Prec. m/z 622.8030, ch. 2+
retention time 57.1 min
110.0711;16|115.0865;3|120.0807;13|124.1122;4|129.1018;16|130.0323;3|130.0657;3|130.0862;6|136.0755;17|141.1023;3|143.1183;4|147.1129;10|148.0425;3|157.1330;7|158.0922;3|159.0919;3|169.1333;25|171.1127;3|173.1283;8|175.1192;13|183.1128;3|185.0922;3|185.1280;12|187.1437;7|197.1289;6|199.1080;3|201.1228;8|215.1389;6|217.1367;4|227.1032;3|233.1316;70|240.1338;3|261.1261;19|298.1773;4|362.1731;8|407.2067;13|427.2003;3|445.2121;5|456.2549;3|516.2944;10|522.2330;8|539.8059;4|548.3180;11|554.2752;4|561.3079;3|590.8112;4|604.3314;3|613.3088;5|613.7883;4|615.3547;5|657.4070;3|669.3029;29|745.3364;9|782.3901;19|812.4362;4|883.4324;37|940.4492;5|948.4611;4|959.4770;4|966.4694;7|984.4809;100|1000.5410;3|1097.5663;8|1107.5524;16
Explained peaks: y1 (175.1192), y3 (407.2067), y4 (522.2330), y5 (669.3029), y6 (782.3901), y7 (883.4324), y8 (984.4809), y9 (1097.5663), b2 (261.1261), b3 (362.1731), y1-NH3 (158.0922), y8-H2O (966.4694), b2-CH4SO (197.1289), b3-CH4SO (298.1773), b4-H2O (445.2121), a2 (233.1316), int. IT-CO (187.1437), int. IT (215.1389), immonium F (120.0807)
Top hit: M[Oxidation]ITTLFDTMR (99%)
Backbone bonds with an ion: 8 of 9; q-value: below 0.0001; Measured neutral mass: 1243.591 Da; Residues the ladder does not order: T8-M9

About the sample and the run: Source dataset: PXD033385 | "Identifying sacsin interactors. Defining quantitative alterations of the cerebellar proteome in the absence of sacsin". The study covers Homo sapiens and Mus musculus. Conditions of this sample: strain: C57BL/6; material: cerebellum; genotype: Sacs knockout; extract: whole tissue lysate (8 M urea); method: Orbitrap Exploris 480. Protease for the digest: trypsin. Fragmentation by HCD.